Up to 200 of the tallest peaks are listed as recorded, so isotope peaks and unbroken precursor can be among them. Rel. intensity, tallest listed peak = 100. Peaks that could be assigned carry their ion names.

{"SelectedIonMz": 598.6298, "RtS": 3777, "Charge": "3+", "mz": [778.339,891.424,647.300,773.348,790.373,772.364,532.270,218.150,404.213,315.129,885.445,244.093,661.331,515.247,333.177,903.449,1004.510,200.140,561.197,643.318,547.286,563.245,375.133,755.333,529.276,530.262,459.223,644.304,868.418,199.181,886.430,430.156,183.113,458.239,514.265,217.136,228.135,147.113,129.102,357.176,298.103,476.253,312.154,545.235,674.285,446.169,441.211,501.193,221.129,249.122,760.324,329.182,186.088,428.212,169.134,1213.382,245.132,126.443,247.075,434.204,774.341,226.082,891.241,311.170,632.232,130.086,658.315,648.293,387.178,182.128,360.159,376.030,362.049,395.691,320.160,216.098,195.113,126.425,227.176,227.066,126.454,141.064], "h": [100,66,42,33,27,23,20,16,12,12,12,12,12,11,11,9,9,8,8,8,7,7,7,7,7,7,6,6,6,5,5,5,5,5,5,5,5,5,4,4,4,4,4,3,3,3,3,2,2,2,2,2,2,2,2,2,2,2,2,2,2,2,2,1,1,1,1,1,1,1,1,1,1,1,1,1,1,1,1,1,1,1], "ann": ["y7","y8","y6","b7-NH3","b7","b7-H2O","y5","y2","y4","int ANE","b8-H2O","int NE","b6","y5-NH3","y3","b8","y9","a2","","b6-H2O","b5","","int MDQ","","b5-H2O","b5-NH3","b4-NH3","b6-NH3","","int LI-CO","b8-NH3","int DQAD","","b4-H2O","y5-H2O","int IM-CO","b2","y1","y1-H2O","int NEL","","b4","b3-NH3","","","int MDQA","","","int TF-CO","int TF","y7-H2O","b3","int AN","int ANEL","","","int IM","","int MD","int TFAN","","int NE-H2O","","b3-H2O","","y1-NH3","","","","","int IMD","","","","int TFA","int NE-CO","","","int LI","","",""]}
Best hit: QVTFANELIMDQADAK (confident, 99%)
Modified residues: none | Calculated monoisotopic mass: 1792.8665 Da | Share of listed intensity explained: 89% | From protein: glutamate--tRNA ligase (SMACR_05130, A0A8S8ZMM9) | Protein positions: 458-473 | Protein's organism: Sordaria macrospora | Precursor neutral mass: 1792.868 Da | Residues whose order the peaks leave open: Q1-V2

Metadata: The sample was taken from Sordaria macrospora. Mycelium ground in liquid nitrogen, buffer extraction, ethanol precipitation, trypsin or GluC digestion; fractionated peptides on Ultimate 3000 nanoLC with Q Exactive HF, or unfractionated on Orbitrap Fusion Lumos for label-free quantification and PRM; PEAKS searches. Experimental condition: strain: R19027 (wild type); genotype: wild type; genome: PRJNA391581; material: mycelium; time: 7 days; medium: BMM liquid medium; method: trypsin digestion, pH 8. enzyme=trypsin.